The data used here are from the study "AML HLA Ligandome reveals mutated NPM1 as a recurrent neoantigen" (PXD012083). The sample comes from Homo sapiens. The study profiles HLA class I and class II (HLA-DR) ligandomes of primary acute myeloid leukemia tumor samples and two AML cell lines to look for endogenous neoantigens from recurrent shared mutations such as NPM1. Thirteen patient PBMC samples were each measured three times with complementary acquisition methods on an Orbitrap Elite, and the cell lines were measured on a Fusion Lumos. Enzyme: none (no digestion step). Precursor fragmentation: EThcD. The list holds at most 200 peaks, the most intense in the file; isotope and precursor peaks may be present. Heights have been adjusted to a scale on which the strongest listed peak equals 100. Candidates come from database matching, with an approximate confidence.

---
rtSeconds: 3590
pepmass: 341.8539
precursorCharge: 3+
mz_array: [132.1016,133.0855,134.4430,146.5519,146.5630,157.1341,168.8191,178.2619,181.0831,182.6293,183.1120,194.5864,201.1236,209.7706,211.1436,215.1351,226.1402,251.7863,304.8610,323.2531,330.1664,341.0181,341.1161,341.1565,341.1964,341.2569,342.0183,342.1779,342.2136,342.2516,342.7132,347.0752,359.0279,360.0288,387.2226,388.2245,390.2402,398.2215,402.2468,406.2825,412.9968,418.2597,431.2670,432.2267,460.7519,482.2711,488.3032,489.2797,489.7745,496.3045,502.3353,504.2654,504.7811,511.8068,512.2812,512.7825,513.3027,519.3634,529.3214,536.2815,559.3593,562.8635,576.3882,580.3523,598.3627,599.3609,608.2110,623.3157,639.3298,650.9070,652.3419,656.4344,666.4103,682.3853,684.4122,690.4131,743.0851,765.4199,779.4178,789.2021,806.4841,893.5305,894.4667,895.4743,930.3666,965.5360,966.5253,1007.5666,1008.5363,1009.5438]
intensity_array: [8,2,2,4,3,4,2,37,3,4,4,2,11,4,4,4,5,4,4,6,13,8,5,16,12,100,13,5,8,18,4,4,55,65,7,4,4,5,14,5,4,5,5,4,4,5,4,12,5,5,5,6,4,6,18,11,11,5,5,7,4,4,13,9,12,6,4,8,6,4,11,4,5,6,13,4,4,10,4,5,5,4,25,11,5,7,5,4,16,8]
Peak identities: y5 = 639.3298 | y6 2+ +R = 398.2215 | z4 = 536.2815 | z5 +S = 623.3157 | z6 +R = 779.4178 | c3 +DIR = 402.2468 | c5 +SY = 652.3419 | c6 +L = 765.4199 | c7 +E = 894.4667 | a2 = 201.1236 | c7 isotope = 895.4743
Assignment: DIRSYLEK (confidence 0.99)
Modifications: none
Molecular formula: C45H74N12O15
Intensity explained: 13%
Backbone bonds with an ion: 6 of 7
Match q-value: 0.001
Precursor neutral mass: 1022.540 Da